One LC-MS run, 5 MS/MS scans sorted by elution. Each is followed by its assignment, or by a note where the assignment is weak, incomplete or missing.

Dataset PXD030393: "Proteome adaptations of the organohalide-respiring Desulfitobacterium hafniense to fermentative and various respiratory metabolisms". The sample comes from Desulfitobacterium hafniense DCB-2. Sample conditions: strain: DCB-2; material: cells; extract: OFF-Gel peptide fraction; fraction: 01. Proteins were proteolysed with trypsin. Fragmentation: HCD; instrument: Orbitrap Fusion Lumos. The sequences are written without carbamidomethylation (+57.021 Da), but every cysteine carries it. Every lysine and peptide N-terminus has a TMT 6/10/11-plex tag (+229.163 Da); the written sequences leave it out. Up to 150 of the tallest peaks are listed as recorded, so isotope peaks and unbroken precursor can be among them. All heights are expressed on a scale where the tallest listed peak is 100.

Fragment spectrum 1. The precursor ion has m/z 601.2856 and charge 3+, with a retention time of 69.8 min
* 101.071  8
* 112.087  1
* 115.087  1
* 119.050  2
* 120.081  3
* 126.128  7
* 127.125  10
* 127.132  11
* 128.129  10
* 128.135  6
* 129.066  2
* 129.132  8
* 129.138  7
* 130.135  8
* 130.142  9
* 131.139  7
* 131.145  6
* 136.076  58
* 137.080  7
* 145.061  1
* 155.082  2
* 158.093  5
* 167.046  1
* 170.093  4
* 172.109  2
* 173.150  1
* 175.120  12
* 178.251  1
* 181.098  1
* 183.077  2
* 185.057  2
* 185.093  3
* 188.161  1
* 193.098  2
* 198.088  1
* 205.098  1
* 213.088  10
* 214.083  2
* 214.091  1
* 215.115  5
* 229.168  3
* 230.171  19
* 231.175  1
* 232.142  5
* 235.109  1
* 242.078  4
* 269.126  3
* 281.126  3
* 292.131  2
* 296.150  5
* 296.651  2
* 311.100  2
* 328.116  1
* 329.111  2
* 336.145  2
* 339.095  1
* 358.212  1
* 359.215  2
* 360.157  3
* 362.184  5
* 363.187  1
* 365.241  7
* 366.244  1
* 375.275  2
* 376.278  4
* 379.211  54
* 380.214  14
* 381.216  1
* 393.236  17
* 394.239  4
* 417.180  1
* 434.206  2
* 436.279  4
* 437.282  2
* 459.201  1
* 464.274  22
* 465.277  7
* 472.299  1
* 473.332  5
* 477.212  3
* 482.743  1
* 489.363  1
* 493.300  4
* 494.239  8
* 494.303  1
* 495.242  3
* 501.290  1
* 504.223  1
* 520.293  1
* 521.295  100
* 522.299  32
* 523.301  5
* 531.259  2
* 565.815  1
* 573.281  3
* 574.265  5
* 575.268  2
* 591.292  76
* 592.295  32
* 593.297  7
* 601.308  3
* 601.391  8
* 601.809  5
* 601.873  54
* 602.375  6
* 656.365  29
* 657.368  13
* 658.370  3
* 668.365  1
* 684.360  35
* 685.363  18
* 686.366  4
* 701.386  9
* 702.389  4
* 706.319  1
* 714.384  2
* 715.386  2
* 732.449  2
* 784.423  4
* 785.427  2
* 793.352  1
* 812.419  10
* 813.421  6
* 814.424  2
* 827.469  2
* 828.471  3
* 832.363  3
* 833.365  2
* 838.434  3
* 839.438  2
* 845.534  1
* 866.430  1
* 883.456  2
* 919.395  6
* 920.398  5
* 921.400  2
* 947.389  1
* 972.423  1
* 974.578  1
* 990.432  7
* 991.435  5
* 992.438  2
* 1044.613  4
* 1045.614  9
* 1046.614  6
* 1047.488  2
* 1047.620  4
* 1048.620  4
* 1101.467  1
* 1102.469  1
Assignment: YAGYQAS[-18.0106]GSDPDFGR (confidence 75%) or YAGYQASGS[-18.0106]DPDFGR (confidence 10%) or anything else (confidence 15%)
Peak labels for the leading candidate:
101.071 → immonium Q
112.087 → immonium R-NH3
120.081 → immonium F
126.128 → reporter ion
127.125 → reporter ion
127.132 → reporter ion
128.129 → reporter ion
128.135 → reporter ion
129.066 → internal AG
129.132 → reporter ion
129.138 → reporter ion
130.135 → reporter ion
130.142 → reporter ion
131.139 → reporter ion
131.145 → reporter ion
136.076 → immonium Y
137.080 → immonium Y M+1
145.061 → internal GS
158.093 → y1-NH3+
175.120 → y1+
185.093 → internal DP-CO
198.088 → internal AS[-18.0106]G
205.098 → internal FG
213.088 → internal DP
214.083 → internal S[-18.0106]GS
214.091 → internal DP M+1
215.115 → y2-NH3+
230.171 → cleaved tag
231.175 → cleaved tag M+1
232.142 → y2+
269.126 → internal QAS[-18.0106]
292.131 → internal YQ
296.150 → y5++
296.651 → y5++ M+1
328.116 → internal DPD
329.111 → internal S[-18.0106]GSD
360.157 → internal PDF
362.184 → y3-NH3+
363.187 → y3-NH3+ M+1
365.241 → a1+
366.244 → a1+ M+1
379.211 → y3+
380.214 → y3+ M+1
381.216 → y3+ M+2
393.236 → b1+
394.239 → b1+ M+1
417.180 → y8-NH3++
436.279 → a2+
437.282 → a2+ M+1
464.274 → b2+
465.277 → b2+ M+1
477.212 → y4-NH3+
493.300 → a3+
494.239 → y4+
494.303 → a3+ M+1
495.242 → y4+ M+1
521.295 → b3+
522.299 → b3+ M+1
523.301 → b3+ M+2
573.281 → y5-H2O+
574.265 → y5-NH3+
575.268 → y5-NH3+ M+1
591.292 → y5+
592.295 → y5+ M+1
593.297 → y5+ M+2
656.365 → a4+
657.368 → a4+ M+1
658.370 → a4+ M+2
684.360 → b4+
685.363 → b4+ M+1
686.366 → b4+ M+2
706.319 → y6+
784.423 → a5+
785.427 → a5+ M+1
793.352 → y7+
812.419 → b5+
813.421 → b5+ M+1
814.424 → b5+ M+2
832.363 → y8-H2O+
833.365 → y8-H2O+ M+1
866.430 → b6-NH3+
883.456 → b6+
919.395 → y9+
920.398 → y9+ M+1
921.400 → y9+ M+2
972.423 → y10-H2O+
990.432 → y10+
991.435 → y10+ M+1
992.438 → y10+ M+2
1101.467 → y11-NH3+
1102.469 → y11-NH3+ M+1

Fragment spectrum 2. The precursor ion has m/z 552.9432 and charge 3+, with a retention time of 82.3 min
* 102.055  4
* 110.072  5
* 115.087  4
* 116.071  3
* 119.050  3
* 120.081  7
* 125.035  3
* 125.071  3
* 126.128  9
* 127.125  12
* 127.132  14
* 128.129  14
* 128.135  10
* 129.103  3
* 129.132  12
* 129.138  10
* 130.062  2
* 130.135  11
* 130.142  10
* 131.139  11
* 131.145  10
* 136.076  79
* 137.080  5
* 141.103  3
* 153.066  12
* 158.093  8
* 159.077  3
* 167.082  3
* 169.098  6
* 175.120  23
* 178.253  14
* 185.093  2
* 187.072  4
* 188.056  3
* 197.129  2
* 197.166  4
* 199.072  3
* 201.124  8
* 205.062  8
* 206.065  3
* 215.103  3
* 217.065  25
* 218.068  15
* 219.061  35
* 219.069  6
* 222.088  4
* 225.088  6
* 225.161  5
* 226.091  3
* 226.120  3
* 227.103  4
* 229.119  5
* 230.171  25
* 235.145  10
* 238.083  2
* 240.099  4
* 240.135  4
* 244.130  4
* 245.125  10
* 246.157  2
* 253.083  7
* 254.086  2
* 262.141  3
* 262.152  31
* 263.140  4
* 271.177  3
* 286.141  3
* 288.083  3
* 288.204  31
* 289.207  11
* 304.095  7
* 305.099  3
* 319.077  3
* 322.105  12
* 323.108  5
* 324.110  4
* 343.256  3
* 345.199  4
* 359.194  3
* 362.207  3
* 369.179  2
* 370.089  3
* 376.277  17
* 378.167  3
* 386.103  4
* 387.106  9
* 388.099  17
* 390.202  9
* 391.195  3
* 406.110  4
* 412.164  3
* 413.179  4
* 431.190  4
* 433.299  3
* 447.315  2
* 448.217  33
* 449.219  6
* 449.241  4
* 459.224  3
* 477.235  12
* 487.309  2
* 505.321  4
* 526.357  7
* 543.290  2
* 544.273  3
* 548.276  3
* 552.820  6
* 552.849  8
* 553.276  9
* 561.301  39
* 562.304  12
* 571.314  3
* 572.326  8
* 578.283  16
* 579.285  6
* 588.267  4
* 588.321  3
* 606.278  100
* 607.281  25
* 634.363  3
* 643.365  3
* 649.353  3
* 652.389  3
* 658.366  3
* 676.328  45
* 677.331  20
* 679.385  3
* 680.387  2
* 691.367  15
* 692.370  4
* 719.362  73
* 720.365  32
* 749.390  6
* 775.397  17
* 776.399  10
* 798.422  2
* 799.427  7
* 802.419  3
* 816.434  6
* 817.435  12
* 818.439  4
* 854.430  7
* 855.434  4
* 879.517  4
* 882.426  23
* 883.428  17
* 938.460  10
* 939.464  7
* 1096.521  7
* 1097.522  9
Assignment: CSEIYVDLGESR (confidence 99%)
Calculated monoisotopic mass: 1655.8028 Da; Matched intensity: 65%; Cleavages seen: 11 of 11; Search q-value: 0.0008
Peak labels:
102.055 → immonium E
126.128 → reporter ion
127.125 → reporter ion
127.132 → reporter ion
128.129 → reporter ion
128.135 → reporter ion
129.132 → reporter ion
129.138 → reporter ion
130.135 → reporter ion
130.142 → reporter ion
131.139 → reporter ion
131.145 → reporter ion
136.076 → immonium Y
137.080 → immonium Y M+1
158.093 → y1-NH3+
159.077 → internal GE-CO
175.120 → y1+
187.072 → internal GE
201.124 → internal DL-CO
215.103 → internal VD
229.119 → internal DL
230.171 → cleaved tag
235.145 → internal YV-CO
245.125 → y2-NH3+
262.152 → y2+
263.140 → internal YV
286.141 → internal DLG
362.207 → a1+
378.167 → internal YVD
390.202 → b1+
391.195 → y3+
431.190 → y4-NH3+
448.217 → y4+
449.219 → y4+ M+1
449.241 → a2+
459.224 → b2-H2O+
477.235 → b2+
543.290 → y5-H2O+
544.273 → y5-NH3+
561.301 → y5+
562.304 → y5+ M+1
578.283 → a3+
579.285 → a3+ M+1
588.267 → b3-H2O+
606.278 → b3+
607.281 → b3+ M+1
676.328 → y6+
677.331 → y6+ M+1
691.367 → a4+
692.370 → a4+ M+1
719.362 → b4+
720.365 → b4+ M+1
775.397 → y7+
776.399 → y7+ M+1
854.430 → a5+
855.434 → a5+ M+1
882.426 → b5+
883.428 → b5+ M+1
938.460 → y8+
939.464 → y8+ M+1
1096.521 → b7+
1097.522 → b7+ M+1

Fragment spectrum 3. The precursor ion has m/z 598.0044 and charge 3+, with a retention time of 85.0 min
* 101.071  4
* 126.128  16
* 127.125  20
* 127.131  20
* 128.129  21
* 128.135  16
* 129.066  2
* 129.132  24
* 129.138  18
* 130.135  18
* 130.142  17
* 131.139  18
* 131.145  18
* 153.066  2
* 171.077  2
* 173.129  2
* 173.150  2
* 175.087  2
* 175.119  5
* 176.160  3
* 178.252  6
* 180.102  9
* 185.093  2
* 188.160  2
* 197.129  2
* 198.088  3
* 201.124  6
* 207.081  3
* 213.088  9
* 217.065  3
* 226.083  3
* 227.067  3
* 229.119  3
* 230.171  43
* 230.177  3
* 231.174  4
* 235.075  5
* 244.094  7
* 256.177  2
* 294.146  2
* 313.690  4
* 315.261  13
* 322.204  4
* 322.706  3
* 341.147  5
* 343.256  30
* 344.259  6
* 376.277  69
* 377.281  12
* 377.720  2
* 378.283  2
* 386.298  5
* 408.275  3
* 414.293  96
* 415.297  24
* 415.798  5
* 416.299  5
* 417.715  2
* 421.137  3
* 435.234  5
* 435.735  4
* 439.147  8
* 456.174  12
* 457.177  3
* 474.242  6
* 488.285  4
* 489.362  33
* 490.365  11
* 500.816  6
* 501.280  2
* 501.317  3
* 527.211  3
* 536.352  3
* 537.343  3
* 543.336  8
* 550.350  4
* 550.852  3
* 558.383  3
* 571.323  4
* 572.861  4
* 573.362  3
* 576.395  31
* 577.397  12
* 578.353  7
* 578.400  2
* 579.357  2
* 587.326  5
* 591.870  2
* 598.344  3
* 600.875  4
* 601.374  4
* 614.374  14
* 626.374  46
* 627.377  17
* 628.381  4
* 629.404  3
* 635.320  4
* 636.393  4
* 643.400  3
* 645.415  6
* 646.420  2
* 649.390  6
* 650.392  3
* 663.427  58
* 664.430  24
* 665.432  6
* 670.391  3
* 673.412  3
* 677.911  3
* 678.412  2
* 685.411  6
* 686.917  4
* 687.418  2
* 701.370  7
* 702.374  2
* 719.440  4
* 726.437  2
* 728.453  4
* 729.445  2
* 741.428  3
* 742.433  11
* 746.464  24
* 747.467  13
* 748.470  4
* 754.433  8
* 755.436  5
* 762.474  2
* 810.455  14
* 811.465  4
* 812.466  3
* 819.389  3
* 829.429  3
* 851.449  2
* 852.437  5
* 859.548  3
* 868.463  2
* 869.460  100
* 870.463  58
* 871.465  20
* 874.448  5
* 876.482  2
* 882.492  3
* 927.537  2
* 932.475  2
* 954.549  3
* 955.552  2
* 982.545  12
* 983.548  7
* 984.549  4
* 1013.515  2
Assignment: IAPDQDLM[+15.9949]SSLK (confidence 99%)
Calculated monoisotopic mass: 1790.9854 Da; Matched intensity: 77%; Cleavages seen: 10 of 11; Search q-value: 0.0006
Peak labels:
101.071 → immonium Q
126.128 → reporter ion
127.125 → reporter ion
127.131 → reporter ion
128.129 → reporter ion
128.135 → reporter ion
129.132 → reporter ion
129.138 → reporter ion
130.135 → reporter ion
130.142 → reporter ion
131.139 → reporter ion
131.145 → reporter ion
173.129 → internal SL-CO
185.093 → internal PD-CO
201.124 → internal SL
207.081 → internal M[+15.9949]S-CO
213.088 → internal PD
217.065 → internal M[+15.9949]S-H2O
229.119 → internal DL
230.171 → cleaved tag
231.174 → cleaved tag M+1
235.075 → internal M[+15.9949]S
244.094 → internal DQ
315.261 → a1+
341.147 → internal PDQ
343.256 → b1+
344.259 → b1+ M+1
376.277 → y1+
377.281 → y1+ M+1
378.283 → y1+ M+2
386.298 → a2+
414.293 → b2+
415.297 → b2+ M+1
416.299 → b2+ M+2
456.174 → internal PDQD
457.177 → internal PDQD M+1
489.362 → y2+
490.365 → y2+ M+1
558.383 → y3-H2O+
576.395 → y3+
577.397 → y3+ M+1
578.400 → y3+ M+2
626.374 → b4+
627.377 → b4+ M+1
628.381 → b4+ M+2
645.415 → y4-H2O+
646.420 → y4-H2O+ M+1
663.427 → y4+
664.430 → y4+ M+1
665.432 → y4+ M+2
726.437 → a5+
746.464 → y5-CH4SO+
747.467 → y5-CH4SO+ M+1
748.470 → y5-CH4SO+ M+2
754.433 → b5+
755.436 → b5+ M+1
851.449 → b6-H2O+
852.437 → b6-NH3+
859.548 → y6-CH4SO+
869.460 → b6+
870.463 → b6+ M+1
871.465 → b6+ M+2
954.549 → a7+
955.552 → a7+ M+1
982.545 → b7+
983.548 → b7+ M+1
984.549 → b7+ M+2

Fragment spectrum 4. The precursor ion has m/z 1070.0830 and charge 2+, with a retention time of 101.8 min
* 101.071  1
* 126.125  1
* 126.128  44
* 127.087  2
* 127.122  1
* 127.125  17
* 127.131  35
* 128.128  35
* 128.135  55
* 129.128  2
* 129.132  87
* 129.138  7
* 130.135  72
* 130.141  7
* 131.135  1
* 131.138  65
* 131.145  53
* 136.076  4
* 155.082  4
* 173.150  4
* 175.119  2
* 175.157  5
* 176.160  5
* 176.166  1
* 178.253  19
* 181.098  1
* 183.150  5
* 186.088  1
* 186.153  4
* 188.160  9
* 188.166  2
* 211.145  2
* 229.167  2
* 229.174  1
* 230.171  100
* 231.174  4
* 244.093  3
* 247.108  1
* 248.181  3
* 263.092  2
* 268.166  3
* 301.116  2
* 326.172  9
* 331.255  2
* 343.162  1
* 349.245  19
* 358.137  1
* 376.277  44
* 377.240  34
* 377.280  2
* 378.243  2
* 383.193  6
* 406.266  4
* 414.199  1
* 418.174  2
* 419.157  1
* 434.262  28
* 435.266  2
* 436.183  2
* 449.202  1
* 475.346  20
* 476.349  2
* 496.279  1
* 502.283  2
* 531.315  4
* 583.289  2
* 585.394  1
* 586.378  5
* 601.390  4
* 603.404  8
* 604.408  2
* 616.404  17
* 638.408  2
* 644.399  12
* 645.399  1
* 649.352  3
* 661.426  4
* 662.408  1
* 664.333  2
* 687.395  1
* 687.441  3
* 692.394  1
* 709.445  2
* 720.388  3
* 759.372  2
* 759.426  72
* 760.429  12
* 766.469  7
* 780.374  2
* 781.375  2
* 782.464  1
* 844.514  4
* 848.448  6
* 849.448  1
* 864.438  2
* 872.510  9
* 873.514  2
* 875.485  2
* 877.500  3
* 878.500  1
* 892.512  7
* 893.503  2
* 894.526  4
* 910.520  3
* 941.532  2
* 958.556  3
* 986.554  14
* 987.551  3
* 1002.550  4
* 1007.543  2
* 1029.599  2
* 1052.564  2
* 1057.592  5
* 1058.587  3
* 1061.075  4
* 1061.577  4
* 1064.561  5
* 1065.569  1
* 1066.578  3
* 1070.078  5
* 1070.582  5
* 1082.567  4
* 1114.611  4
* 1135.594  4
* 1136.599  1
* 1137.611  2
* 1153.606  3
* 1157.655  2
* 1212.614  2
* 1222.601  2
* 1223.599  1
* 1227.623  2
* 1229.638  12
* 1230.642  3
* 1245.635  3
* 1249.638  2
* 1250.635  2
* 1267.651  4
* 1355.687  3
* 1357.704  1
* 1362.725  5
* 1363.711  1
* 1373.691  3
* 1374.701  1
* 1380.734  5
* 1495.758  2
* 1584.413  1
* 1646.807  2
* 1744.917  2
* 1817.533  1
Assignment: not identified

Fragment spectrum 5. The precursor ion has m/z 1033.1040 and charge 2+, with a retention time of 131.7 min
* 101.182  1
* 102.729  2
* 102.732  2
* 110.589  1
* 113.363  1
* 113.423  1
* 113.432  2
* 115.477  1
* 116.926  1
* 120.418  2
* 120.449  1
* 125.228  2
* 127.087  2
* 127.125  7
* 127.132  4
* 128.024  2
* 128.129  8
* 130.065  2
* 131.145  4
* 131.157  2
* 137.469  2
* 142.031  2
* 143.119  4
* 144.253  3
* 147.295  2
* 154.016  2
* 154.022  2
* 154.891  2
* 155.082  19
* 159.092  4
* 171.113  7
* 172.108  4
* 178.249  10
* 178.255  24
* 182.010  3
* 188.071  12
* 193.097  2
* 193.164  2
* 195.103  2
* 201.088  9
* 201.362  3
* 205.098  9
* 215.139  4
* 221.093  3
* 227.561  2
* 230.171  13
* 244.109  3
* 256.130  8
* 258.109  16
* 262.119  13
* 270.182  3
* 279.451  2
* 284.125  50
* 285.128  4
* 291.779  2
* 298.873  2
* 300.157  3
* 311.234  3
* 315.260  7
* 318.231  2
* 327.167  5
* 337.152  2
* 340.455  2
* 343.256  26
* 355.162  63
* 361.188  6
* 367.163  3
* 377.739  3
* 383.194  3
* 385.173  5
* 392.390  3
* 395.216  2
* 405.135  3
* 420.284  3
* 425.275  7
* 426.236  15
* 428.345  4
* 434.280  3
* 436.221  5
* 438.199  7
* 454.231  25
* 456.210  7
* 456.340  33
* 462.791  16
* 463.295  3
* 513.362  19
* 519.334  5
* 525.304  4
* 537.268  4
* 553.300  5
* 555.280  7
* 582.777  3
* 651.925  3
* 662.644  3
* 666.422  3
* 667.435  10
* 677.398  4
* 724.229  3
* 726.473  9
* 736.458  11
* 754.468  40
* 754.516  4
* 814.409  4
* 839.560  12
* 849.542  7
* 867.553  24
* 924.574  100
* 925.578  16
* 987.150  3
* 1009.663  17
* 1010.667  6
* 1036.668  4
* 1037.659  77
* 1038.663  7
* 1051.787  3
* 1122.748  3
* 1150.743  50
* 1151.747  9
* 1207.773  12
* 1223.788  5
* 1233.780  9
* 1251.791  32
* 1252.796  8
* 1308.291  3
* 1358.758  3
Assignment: LIGPGSIGILTPGEAVVGW (confidence 99%)
Calculated monoisotopic mass: 2064.1822 Da; Matched intensity: 76%; Cleavages seen: 13 of 18; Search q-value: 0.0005
Peak labels:
127.087 → internal GP-CO
127.125 → reporter ion
127.132 → reporter ion
128.129 → reporter ion
131.145 → reporter ion
143.119 → internal IG-CO
155.082 → internal GP
159.092 → immonium W
171.113 → internal IG
201.088 → internal EA
205.098 → y1+
215.139 → internal LT
230.171 → cleaved tag
244.109 → y2-H2O+
256.130 → internal TPG
258.109 → internal GEA
262.119 → y2+
270.182 → internal AVV
284.125 → internal PGE
285.128 → internal PGE M+1
300.157 → internal EAV
315.260 → a1+
343.256 → b1+
355.162 → internal PGEA
361.188 → y3+
385.173 → internal TPGE
425.275 → internal ILTP
428.345 → a2+
454.231 → internal PGEAV
456.340 → b2+
513.362 → b3+
525.304 → internal PGSIGI
553.300 → internal PGEAVV
667.435 → b5+
726.473 → a6+
736.458 → b6-H2O+
754.468 → b6+
814.409 → y8+
839.560 → a7+
849.542 → b7-H2O+
867.553 → b7+
924.574 → b8+
925.578 → b8+ M+1
1009.663 → a9+
1010.667 → a9+ M+1
1037.659 → b9+
1038.663 → b9+ M+1
1122.748 → a10+
1150.743 → b10+
1151.747 → b10+ M+1
1223.788 → a11+
1233.780 → b11-H2O+
1251.791 → b11+
1252.796 → b11+ M+1